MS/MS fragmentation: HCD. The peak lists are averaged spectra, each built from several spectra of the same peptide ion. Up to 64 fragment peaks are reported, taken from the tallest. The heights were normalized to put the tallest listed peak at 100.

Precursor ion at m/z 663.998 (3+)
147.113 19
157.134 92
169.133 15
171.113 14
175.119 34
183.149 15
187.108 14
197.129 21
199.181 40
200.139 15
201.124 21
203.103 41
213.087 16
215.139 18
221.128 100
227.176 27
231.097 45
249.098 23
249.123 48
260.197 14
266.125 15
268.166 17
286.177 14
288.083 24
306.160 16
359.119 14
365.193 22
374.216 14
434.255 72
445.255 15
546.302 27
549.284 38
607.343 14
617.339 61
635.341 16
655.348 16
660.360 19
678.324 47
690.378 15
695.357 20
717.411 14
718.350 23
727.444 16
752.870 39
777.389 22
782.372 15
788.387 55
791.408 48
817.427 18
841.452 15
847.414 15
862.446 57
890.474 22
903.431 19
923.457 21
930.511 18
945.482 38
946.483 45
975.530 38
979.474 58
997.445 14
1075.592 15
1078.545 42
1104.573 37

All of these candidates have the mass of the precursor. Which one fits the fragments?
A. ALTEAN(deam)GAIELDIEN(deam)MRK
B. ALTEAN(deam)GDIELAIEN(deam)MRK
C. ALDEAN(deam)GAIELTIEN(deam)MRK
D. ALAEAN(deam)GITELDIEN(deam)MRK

Answer: B
b and y ions matched in the spectrum: 10 for A, 13 for B, 6 for C and 6 for D.

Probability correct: 99%
Ions assigned: 147.113 y(1), 157.134 a(2), 268.166 b(3)-H2O, 286.177 b(3), 288.083 internal-N(deam)GD, 359.119 internal-AN(deam)GD, 434.255 y(3), 549.284 y(4), 678.324 y(5), 695.357 y(12) 2+, 752.870 y(13) 2+, 788.387 y(14) 2+, 791.408 y(6), 862.446 y(7), 903.431 y(16) 2+, 975.530 y(8), 997.445 b(10)-H2O, 1104.573 y(9)